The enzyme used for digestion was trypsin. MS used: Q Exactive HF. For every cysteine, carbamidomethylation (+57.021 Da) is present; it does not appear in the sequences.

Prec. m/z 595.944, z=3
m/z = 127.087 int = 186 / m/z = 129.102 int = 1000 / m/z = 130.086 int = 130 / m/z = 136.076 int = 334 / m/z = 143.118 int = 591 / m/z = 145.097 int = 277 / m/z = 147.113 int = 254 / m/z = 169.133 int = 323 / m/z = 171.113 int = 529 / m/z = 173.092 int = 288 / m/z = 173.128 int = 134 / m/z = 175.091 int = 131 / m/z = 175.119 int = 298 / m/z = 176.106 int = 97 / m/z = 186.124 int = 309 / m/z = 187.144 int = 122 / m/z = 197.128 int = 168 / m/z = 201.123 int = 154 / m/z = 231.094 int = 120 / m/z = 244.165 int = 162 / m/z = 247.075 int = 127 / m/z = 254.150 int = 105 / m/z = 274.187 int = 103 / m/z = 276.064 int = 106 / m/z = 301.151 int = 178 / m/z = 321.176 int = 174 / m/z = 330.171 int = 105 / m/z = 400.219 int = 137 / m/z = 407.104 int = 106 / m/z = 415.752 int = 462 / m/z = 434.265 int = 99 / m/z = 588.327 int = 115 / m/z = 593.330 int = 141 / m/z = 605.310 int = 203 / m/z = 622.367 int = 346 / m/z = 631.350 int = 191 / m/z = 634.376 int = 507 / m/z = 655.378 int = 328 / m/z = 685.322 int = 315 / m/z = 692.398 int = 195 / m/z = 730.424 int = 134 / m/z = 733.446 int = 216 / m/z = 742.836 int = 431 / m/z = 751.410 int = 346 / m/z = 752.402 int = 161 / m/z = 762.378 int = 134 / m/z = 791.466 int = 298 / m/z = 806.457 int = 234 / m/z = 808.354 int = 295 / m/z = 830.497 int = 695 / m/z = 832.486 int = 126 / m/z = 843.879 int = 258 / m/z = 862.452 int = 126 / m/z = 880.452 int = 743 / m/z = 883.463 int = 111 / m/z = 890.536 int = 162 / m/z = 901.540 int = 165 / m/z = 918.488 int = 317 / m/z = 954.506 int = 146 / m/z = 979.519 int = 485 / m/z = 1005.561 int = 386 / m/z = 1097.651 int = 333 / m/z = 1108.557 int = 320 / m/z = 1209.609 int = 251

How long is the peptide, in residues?
It has 15 residues.

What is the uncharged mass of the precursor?
Take the m/z, subtract 1.00728, multiply what remains by 3, and you get 1784.810 Da.

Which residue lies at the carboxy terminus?
That is arginine (R).

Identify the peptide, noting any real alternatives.
VAMDCTEVEEGYKVR
Assignment confidence: confident, 99%

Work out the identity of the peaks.
136.076,Y immonium
143.118,a2
171.113,b2
175.119,y1
274.187,y2
407.104,int(MDC)
605.310,y10²⁺
622.367,y5
685.322,y11²⁺
742.836,y12²⁺
751.410,y6
808.354,y13²⁺
843.879,y14²⁺
880.452,y7
979.519,y8
1108.557,y9
1209.609,y10
Likely also present: ATGQSNKPVAPVSLISSK (3+), giving y1 147.113, b2 173.092, y3 321.176, y6 634.376, y7 733.446, y8 830.497, b9 883.463, y9 901.540, b10 954.506, y11 1097.651